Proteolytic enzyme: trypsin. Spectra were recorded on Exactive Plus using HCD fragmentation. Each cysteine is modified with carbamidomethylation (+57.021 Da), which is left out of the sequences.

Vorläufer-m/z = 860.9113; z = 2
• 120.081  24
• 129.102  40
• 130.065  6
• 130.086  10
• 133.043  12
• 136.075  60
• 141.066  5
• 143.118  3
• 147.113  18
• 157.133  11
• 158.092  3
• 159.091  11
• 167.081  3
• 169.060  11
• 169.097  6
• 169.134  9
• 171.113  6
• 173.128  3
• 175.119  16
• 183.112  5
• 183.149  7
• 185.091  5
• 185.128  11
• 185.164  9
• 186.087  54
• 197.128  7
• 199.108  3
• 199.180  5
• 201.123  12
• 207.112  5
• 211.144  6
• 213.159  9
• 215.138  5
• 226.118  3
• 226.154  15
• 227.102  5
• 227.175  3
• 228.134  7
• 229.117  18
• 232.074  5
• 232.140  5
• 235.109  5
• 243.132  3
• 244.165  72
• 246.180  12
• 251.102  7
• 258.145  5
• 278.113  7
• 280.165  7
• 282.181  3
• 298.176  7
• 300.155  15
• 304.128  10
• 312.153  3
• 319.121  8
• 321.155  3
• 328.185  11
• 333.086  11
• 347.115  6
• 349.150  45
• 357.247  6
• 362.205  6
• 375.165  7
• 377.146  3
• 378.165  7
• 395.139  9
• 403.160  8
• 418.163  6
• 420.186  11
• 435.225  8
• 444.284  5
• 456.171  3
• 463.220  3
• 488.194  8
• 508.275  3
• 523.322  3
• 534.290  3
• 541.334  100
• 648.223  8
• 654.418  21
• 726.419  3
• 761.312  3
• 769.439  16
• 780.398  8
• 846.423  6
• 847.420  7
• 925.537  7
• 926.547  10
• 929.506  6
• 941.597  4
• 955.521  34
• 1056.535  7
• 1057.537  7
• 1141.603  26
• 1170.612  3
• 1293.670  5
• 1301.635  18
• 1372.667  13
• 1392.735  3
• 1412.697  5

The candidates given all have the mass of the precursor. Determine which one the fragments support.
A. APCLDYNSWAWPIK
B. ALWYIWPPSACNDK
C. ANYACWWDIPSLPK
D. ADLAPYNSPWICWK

Select C (ANYACWWDIPSLPK). How many b and y ions does each candidate match? 3 for A, 2 for B, 14 for C and 2 for D.

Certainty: very strong, 99%
Annotation: 147.113 (y(1)) | 244.165 (y(2)) | 357.247 (y(3)) | 444.284 (y(4)) | 541.334 (y(5)) | 654.418 (y(6)) | 769.439 (y(7)) | 955.521 (y(8)) | 1141.603 (y(9)) | 1301.635 (y(10)) | 1372.667 (y(11)) | 186.087 (b(2)) | 349.150 (b(3)) | 420.186 (b(4)) | 129.102 (y(1)-H2O) | 130.086 (y(1)-NH3) | 226.154 (y(2)-H2O) | 523.322 (y(5)-H2O) | 169.060 (b(2)-NH3) | 403.160 (b(4)-NH3) | 158.092 (a(2)) | 321.155 (a(3)) | 167.081 (int. PS-H2O) | 173.128 (int. SL-CO) | 183.112 (int. SL-H2O) | 183.149 (int. IP-CO) | 185.091 (int. PS) | 201.123 (int. SL) | 207.112 (int. YA-CO) | 211.144 (int. IP) | 229.117 (int. DI) | 232.074 (int. AC) | 235.109 (int. YA) | 278.113 (int. NY) | 280.165 (int. IPS-H2O) | 298.176 (int. IPS) | 319.121 (int. CW-CO) | 347.115 (int. CW) | 395.139 (int. YAC) | 488.194 (int. WWD) | 648.223 (int. CWWD) | 133.043 (imm C(cam)) | 136.075 (imm Y) | 159.091 (imm W)